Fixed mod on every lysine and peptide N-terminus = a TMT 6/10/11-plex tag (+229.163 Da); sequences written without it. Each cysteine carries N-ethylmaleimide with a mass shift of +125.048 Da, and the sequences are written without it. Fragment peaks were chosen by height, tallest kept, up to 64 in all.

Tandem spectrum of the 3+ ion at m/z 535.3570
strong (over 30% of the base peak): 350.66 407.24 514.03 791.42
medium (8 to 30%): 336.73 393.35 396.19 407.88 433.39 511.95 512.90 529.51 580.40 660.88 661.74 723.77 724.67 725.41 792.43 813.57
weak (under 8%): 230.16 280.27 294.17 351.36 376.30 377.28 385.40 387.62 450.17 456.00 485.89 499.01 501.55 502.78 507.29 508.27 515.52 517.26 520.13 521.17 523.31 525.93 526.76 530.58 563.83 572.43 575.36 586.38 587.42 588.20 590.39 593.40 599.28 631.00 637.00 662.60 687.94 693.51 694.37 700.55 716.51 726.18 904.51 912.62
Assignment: KLLPNFGK, 99%
Formula: C68[13C]12H133N14[15N]3O16; Explained intensity: 44%; Protein match: AMP deaminase 3 (Ampd3, O08739); Residues: 483-490; Protein's organism: Mus musculus
Ion assignments: b2++ (350.66) | y1 (376.30) | y5++ (396.19) | b3++ (407.24) | y2 (433.39) | b5++ (512.90) | p-H2O+++ (529.51) | y3 (580.40) | b6++ (586.38) | y4 (694.37) | b2 (700.55) | y5 (791.42) | y5 isotope (792.43) | b3 (813.57) | y6 (904.51)

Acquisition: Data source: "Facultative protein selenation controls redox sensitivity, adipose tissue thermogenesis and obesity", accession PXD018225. Organism(s): Mus musculus. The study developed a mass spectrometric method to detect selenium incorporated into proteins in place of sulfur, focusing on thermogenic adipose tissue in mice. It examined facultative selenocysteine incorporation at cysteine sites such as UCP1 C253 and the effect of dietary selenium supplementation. The protein sample was treated with trypsin for digestion. MS instrument: LTQ Orbitrap Velos | fragmentation: CID. Low-resolution MS/MS; allow 0.5 m/z on fragment masses.